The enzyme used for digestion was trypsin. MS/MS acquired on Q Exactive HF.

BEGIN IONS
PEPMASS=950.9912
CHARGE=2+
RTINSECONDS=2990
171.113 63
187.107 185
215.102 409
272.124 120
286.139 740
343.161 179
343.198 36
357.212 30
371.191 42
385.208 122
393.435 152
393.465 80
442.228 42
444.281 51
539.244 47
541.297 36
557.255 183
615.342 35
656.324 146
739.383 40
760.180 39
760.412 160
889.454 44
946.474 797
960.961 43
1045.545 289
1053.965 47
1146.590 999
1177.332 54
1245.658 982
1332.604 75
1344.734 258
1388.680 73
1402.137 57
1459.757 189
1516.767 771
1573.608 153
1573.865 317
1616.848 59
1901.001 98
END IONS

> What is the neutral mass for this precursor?
1899.968 Da; that is (m/z − 1.00728) times 2.

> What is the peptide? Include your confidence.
{"DVAVGDVVTVGEC(cam)RPLSK": 0.99}

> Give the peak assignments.
1146.590 = y10 | 1245.658 = y11 | 946.474 = y8 | 1516.767 = y14 | 286.139 = b3 | 215.102 = b2 | 1045.545 = y9 | 1344.734 = y12 | 1459.757 = y13 | 187.107 = a2 | 557.255 = b6 | 343.161 = internal AVGD | 760.412 = y6 | 656.324 = b7 | 385.208 = b4 | 272.124 = internal VGD | 171.113 = internal VA | 444.281 = y4 | 539.244 = b6-H2O | 889.454 = y7 | 442.228 = b5 | 371.191 = internal VGDV | 357.212 = a4

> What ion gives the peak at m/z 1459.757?
m/z 1459.757: y13, the last 13 residues (DVVTVGECRPLSK), charge 1+.

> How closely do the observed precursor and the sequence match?
theoretical_mz=950.9935; error=-2.4 ppm.

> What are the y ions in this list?
y4, y6, y7, y8, y9, y10, y11, y12, y13 and y14.